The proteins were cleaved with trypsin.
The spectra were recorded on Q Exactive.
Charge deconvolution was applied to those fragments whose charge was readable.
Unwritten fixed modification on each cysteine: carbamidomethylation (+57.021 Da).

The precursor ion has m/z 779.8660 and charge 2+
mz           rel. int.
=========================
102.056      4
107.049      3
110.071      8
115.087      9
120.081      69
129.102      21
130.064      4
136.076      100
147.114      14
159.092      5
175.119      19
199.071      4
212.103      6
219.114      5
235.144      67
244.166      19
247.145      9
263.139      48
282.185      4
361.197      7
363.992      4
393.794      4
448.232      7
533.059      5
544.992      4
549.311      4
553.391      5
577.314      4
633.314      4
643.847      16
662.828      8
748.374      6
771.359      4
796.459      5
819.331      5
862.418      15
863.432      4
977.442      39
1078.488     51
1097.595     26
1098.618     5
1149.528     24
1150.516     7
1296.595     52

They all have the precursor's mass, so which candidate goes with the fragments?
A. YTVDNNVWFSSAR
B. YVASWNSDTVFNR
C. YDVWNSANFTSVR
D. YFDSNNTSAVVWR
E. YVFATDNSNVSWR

E, which is YVFATDNSNVSWR. Matched b and y ions by option: 1 for A, 3 for B, 1 for C, 2 for D and 10 for E.

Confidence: 0.99
Ions assigned: 175.119 y1+; 361.197 y2+; 448.232 y3+; 748.374 y6+; 862.418 y7+; 977.442 y8+; 1078.488 y9+; 1149.528 y10+; 1296.595 y11+; 263.139 b2+; 235.144 a2+; 771.359 precursor-NH3++; 219.114 int FA; 247.145 int VF; 120.081 imm(F); 136.076 imm(Y); 159.092 imm(W)